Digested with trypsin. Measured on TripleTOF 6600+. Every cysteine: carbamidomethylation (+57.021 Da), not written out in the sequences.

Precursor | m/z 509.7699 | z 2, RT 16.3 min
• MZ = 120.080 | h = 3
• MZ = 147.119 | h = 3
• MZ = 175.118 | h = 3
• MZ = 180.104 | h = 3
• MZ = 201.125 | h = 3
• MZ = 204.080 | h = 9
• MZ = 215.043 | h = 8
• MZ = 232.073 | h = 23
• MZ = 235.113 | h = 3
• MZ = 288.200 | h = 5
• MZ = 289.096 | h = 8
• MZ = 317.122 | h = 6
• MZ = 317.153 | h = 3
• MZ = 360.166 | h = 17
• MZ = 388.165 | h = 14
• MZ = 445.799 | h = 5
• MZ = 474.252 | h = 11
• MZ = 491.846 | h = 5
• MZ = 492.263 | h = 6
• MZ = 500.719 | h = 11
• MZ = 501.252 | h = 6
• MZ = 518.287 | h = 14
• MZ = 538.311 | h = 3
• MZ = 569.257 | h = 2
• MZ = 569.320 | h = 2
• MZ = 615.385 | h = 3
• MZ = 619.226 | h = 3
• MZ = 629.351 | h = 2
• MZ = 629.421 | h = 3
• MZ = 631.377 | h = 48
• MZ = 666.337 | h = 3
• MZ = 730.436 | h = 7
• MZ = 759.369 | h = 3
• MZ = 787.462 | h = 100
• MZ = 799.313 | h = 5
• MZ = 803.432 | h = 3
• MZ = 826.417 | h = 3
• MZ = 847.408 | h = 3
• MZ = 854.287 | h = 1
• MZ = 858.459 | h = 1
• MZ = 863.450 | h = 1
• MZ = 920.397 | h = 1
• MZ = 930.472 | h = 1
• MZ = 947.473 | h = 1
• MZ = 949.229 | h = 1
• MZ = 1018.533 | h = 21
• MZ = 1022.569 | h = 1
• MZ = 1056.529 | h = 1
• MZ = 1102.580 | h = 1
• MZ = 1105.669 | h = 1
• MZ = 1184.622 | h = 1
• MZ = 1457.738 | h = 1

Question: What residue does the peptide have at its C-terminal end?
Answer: Arginine, R.

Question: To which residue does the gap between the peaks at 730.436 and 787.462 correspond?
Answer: The gap is 57.026, which matches glycine (G), residue mass 57.021.

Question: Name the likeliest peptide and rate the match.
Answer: ACGVLETIR
P(correct): 99%
Other contenders: none

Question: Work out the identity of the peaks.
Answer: 175.12 y1 +R, 288.20 y2 +I, 518.29 y4 +ET, 631.38 y5 +L, 730.44 y6 +V, 787.46 y7 +G, 474.25 y8(2+) +C, 232.07 b2 +AC, 289.10 b3 +G, 388.17 b4 +V, 501.25 b5 +L, 930.47 y8-NH3, 826.42 b8-H2O, 204.08 a2, 360.17 a4, 1018.53 parent

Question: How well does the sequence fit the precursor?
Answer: Since the calculated m/z is 509.7711, the error works out to -2.4 ppm.